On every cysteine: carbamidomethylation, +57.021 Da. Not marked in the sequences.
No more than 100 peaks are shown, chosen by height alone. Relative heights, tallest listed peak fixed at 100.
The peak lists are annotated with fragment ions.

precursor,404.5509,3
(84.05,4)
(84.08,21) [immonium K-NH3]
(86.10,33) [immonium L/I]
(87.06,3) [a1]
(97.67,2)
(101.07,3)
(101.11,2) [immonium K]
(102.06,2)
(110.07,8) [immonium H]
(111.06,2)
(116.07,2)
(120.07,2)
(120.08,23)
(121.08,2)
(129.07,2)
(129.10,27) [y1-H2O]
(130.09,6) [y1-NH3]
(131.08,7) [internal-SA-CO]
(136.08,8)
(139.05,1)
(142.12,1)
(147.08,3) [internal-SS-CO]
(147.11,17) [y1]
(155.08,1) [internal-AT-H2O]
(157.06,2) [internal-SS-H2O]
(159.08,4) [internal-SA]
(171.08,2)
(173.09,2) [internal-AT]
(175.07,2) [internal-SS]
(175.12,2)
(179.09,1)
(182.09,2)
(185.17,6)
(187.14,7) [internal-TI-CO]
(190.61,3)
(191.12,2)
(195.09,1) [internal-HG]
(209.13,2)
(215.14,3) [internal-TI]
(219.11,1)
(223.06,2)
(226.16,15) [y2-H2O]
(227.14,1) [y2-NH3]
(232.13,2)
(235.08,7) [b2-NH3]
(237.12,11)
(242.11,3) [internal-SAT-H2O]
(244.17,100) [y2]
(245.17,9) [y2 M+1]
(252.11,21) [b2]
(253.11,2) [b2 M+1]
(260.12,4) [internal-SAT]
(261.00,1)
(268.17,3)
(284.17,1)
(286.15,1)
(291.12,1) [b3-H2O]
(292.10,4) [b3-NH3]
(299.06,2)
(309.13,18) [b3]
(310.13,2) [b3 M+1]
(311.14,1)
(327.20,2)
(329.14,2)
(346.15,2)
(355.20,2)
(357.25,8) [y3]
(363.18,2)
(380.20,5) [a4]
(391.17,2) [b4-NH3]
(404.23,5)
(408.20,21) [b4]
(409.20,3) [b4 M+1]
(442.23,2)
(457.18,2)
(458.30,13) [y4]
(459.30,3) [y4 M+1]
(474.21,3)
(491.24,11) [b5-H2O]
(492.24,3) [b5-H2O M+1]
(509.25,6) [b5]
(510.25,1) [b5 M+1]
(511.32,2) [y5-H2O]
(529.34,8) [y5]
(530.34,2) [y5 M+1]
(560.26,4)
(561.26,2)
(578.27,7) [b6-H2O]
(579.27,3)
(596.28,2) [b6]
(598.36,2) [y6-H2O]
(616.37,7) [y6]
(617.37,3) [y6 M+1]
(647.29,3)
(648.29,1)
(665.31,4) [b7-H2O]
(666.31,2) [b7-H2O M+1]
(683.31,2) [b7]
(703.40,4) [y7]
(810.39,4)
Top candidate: NHGVTSSATIPK
Confidence: high
Alternative assignments: n/a
Modified residues: none | Calculated monoisotopic mass: 1210.6306 Da | Precursor mass error: +0.2 ppm | Share of listed intensity explained: 77% | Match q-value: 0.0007 | Protein match: AMP-dependent synthetase/ligase domain-containing protein (LtaPh_3006500, A0A640KM09) | Protein positions: 22-33 | Cleavage: one end was not made by the enzyme | Residues the ladder does not order: N1-H2

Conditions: Species in the dataset: Leishmania tarentolae and Trypanosoma cruzi cruzi. The proteins underwent trypsin digestion. Acquisition was done on Q Exactive.